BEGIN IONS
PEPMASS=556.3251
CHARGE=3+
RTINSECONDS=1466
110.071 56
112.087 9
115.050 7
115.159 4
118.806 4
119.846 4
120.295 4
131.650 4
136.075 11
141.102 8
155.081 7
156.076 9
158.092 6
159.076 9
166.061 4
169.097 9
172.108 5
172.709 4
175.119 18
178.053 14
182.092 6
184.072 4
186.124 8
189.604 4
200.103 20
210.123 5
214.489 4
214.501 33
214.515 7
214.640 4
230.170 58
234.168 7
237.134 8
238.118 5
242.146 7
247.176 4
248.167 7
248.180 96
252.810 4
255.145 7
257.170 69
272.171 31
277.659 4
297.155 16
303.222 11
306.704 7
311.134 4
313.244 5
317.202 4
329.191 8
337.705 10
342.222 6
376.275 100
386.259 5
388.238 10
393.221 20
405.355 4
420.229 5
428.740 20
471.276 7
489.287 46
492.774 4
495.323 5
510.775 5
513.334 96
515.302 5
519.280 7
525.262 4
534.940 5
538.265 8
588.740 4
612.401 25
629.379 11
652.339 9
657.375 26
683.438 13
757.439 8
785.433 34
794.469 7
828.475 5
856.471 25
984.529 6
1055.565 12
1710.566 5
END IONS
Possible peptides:
- [TMT6plex]-SATPAQAQAVHK[TMT6plex] (confident, 99%)
Calculated mass: 1665.9568 Da
Order taken from the database: P4-A5
Peak assignments: imm H = 110.07, internal-PA-CO = 141.10, internal-PA = 169.10, internal-AQ-CO = 172.11, internal-AQ = 200.10, whole tag = 230.17, internal-VH = 237.13, y2^2 = 257.17, internal-PAQ = 297.16, y3^2 = 306.70, b1 = 317.20, y4^2 = 342.22, y1 = 376.28, b2 = 388.24, b3-H2O = 471.28, b3 = 489.29, y2-H2O = 495.32, y2 = 513.33, y3 = 612.40, a5 = 629.38, b5 = 657.38, y4 = 683.44, a6 = 757.44, b6 = 785.43, y5-NH3 = 794.47, a7 = 828.48, b7 = 856.47, b8 = 984.53, b9 = 1055.57

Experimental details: The digest was prepared with trypsin.